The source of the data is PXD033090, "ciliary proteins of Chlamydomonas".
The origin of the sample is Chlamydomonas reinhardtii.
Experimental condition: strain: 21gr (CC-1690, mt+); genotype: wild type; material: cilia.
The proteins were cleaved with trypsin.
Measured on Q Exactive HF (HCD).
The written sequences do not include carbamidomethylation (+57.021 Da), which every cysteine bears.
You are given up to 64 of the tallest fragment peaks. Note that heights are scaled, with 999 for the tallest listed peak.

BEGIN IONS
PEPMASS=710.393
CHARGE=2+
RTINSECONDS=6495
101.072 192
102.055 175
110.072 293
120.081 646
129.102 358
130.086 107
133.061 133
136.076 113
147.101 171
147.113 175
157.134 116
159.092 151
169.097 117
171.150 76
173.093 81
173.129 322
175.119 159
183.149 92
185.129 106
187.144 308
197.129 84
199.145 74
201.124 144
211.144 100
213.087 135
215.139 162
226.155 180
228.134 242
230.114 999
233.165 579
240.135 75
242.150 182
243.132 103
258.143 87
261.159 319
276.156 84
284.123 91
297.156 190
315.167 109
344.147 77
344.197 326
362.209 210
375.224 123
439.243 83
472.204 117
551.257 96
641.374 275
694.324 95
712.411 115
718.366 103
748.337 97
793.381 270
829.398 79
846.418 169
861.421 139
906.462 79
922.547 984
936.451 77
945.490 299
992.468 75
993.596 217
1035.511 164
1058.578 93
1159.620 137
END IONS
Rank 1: LFTIVQDEVVEK (0.99)
PTMs: none | Formula: C65H106N14O21 | Monoisotopic mass: 1418.7657 Da | Matched intensity: 36% | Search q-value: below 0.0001 | Precursor neutral mass: 1418.771 Da
Fragment annotation:
- 147.113: y1+
- 276.156: y2+
- 375.224: y3+
- 718.366: y6+
- 846.418: y7+
- 945.490: y8+
- 1058.578: y9+
- 1159.620: y10+
- 261.159: b2+
- 362.209: b3+
- 129.102: y1-H2O+
- 130.086: y1-NH3+
- 258.143: y2-H2O+
- 829.398: y7-NH3+
- 344.197: b3-H2O+
- 233.165: a2+
- 344.147: int. DEV
- 472.204: int. VQDE
- 101.072: imm. Q
- 102.055: imm. E
- 120.081: imm. F
Likely interfering peptide: SIGGLAPLAPIQQR [z=2] - y1+ 175.119, b2+ 201.124, b4+ 315.167, y5+ 641.374, y6+ 712.411, y8+ 922.547